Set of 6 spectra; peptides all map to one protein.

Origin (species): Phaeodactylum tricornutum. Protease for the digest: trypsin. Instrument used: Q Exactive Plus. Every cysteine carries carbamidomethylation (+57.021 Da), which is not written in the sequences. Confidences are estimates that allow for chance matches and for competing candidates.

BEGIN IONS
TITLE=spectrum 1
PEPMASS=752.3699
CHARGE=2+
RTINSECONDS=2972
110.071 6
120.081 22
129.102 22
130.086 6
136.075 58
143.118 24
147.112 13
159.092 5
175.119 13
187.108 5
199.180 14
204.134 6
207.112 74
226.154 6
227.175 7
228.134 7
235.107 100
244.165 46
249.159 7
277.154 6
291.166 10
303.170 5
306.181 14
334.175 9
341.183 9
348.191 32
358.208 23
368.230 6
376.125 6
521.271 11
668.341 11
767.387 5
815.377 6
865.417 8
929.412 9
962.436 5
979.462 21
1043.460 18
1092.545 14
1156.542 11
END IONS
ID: AYLLNNM(+15.99)FYNPK (confidence 0.99)
Assignments: b(2) (235.107), a(2) (207.112), Imm-Y (136.075), y(2) (244.165), b(3) (348.191), y(3) (358.208), Imm-F (120.081), y(1)-H2O (129.102), y(8)-CH4SO (979.462), y(8) (1043.460), y(9)-CH4SO (1092.545), int LL-CO (199.180), y(1) (147.112), y(4) (521.271), y(9) (1156.542), y(5) (668.341), y(3)-NH3 (341.183), y(7) (929.412), y(7)-CH4SO (865.417), int YL-CO (249.159), int LL (227.175), int LN (228.134), y(1)-NH3 (130.086), y(2)-H2O (226.154), y(6) (815.377), int YL (277.154), int NNM(+15.99) (376.125)

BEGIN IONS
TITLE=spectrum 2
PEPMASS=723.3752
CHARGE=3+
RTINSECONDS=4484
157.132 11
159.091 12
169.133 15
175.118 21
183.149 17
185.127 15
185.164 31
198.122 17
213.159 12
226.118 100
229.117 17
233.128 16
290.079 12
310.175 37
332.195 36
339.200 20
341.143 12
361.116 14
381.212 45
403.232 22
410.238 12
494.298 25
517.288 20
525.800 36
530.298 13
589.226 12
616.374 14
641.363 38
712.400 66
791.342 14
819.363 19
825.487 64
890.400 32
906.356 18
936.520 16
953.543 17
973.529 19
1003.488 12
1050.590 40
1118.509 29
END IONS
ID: VLGPYCEALDPQLAFIAYK (confidence 0.99)
Assignments: int PQ (226.118), y(6) (712.400), y(7) (825.487), y(3) (381.212), y(9) (1050.590), y(5) (641.363), y(2) (310.175), int LAF (332.195), y(9)++ (525.800), b(8) (890.400), a(2) (185.164), b(10) (1118.509), y(4) (494.298), int AFIA (403.232), int PQL (339.200), y(9)-NH3++ (517.288), b(7) (819.363), y(8) (953.543), int PQ-CO (198.122), int LD (229.117), y(8)-NH3 (936.520), int AL (185.127), int CEA (361.116), b(5) (530.298), int CE (290.079), b(9) (1003.488), int DPQ (341.143), int PQLA (410.238), b(2) (213.159), int AL-CO (157.132)

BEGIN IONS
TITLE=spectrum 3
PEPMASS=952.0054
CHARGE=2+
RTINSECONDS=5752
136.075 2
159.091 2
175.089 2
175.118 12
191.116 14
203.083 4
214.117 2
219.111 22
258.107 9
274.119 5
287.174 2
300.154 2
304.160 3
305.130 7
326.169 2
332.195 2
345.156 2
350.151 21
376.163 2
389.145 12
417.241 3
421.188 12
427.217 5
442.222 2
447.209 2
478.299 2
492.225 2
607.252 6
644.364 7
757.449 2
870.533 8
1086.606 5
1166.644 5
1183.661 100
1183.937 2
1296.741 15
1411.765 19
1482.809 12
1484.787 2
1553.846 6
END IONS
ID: AFMAADLPSELINLLER (confidence 0.99)
Assignments: y(10) (1183.661), b(2) (219.111), b(3) (350.151), y(12) (1411.765), y(11) (1296.741), a(2) (191.116), b(4) (421.188), y(13) (1482.809), int MAAD (389.145), y(1) (175.118), int AAD (258.107), y(7) (870.533), y(5) (644.364), b(6) (607.252), y(14) (1553.846), int LPSE (427.217), y(9) (1086.606), int MAA (274.119), y(10)-NH3 (1166.644), int MA (203.083), y(3) (417.241), y(2) (304.160), b(5) (492.225), y(6) (757.449), int DLP (326.169), int MA-CO (175.089), int ADL (300.154)

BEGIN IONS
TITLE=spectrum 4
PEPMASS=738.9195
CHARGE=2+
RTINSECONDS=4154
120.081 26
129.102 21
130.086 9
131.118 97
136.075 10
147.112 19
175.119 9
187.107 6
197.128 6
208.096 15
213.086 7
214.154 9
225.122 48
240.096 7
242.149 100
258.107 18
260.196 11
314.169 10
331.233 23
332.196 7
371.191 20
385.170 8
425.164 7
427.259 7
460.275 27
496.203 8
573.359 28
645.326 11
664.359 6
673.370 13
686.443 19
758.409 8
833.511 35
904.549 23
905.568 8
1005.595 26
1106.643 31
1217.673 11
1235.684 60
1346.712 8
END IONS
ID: LQETTAFLLEALK (confidence 0.99)
Assignments: b(2) (242.149), y(11) (1235.684), b(2)-NH3 (225.122), y(7) (833.511), y(10) (1106.643), y(5) (573.359), y(4) (460.275), y(9) (1005.595), Imm-F (120.081), y(8) (904.549), y(3) (331.233), y(1)-H2O (129.102), b(3) (371.191), y(1) (147.112), y(6) (686.443), int QE (258.107), y(12)-H2O++ (673.370), y(11)-H2O (1217.673), y(2) (260.196), int LEA (314.169), y(1)-NH3 (130.086), a(2) (214.154), y(12)-NH3 (1346.712), int AFL (332.196), int QE-H2O (240.096)

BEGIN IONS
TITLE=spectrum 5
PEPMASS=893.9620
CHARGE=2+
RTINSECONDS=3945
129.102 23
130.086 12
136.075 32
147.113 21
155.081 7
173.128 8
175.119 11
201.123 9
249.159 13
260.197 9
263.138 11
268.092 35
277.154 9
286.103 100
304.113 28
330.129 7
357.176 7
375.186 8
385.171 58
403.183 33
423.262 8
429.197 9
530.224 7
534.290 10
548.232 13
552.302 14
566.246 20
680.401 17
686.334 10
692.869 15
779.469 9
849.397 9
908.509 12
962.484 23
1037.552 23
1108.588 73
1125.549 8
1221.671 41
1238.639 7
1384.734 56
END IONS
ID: DSTVYIAEEVKEYLK (confidence 0.99)
Assignments: b(3)-H2O (286.103), y(9) (1108.588), b(4)-H2O (385.171), y(11) (1384.734), y(10) (1221.671), b(4) (403.183), Imm-Y (136.075), b(3) (304.113), y(1)-H2O (129.102), y(8) (1037.552), y(1) (147.113), b(5) (566.246), y(5) (680.401), y(11)++ (692.869), y(4) (552.302), b(5)-H2O (548.232), int YI-CO (249.159), y(1)-NH3 (130.086), y(7) (908.509), int VY (263.138), y(4)-H2O (534.290), y(2) (260.197), y(6) (779.469), int YI (277.154), int AEEV (429.197), int TV (201.123), a(4) (375.186), y(3) (423.262), int TV-CO (173.128), int AEE (330.129)

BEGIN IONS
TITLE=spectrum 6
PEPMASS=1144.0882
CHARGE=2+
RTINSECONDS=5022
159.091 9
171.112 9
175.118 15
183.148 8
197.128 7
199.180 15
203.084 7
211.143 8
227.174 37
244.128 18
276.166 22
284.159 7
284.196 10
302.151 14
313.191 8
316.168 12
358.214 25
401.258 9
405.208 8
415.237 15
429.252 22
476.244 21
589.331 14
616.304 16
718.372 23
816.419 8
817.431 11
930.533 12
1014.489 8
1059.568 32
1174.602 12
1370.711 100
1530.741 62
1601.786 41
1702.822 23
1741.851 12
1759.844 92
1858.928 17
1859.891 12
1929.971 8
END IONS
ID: LLMAVGTACPVDELVEIAETR (confidence 0.99)
Assignments: y(12) (1370.711), y(16) (1759.844), y(13) (1530.741), y(14) (1601.786), b(2) (227.174), y(9) (1059.568), b(3) (358.214), y(15) (1702.822), y(6) (718.372), b(4) (429.252), y(2) (276.166), y(4) (476.244), y(17) (1858.928), a(2) (199.180), y(1) (175.118), int LMAV (415.237), y(5) (589.331), int MAV (302.151), y(10) (1174.602), int LMA (316.168), y(16)-H2O (1741.851), y(8) (930.533), y(7) (817.431), int AV (171.112), a(4) (401.258), y(3) (405.208), y(18) (1929.971), int MA (203.084), int PV (197.128)

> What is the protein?
Clathrin heavy chain (CHC, B7G4Y3).